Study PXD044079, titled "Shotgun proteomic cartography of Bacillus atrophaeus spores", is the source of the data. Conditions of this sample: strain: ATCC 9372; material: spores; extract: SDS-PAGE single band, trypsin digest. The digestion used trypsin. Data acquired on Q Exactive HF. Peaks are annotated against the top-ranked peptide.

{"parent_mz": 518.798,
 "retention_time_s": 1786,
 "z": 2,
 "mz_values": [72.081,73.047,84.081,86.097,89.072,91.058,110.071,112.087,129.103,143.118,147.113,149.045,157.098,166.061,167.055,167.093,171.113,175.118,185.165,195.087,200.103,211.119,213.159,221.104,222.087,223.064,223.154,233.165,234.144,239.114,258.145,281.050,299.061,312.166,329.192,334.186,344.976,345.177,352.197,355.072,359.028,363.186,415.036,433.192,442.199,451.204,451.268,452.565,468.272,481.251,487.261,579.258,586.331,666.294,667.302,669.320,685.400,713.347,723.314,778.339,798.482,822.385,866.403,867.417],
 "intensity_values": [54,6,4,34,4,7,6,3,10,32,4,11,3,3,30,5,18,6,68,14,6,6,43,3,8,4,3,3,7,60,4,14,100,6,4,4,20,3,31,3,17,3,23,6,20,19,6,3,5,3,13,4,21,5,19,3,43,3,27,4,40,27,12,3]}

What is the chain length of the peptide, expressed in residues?
Its length is 10 residues.

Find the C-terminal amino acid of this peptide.
R, arginine.

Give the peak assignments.
175.118 y1; 329.192 y3; 487.261 y5; 586.331 y6; 685.400 y7; 798.482 y8; 468.272 y9++; 239.114 b2; 352.197 b3; 451.268 b4; 312.166 y3-NH3; 221.104 b2-H2O; 334.186 b3-H2O; 211.119 a2; 258.145 internal-VGT; 72.081 immonium V; 86.097 immonium L/I; 110.071 immonium H; 112.087 immonium R-NH3

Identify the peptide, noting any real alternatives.
THIVVGTPGR
Probability correct: 99%
Alternatives: -
Likely co-fragmented peptide: VLVGSTDESK/2 at m/z 517.77, with 147.113 y1; 213.159 b2; 234.144 y2; 363.186 y3; 579.258 y5; 666.294 y6; 723.314 y7; 822.385 y8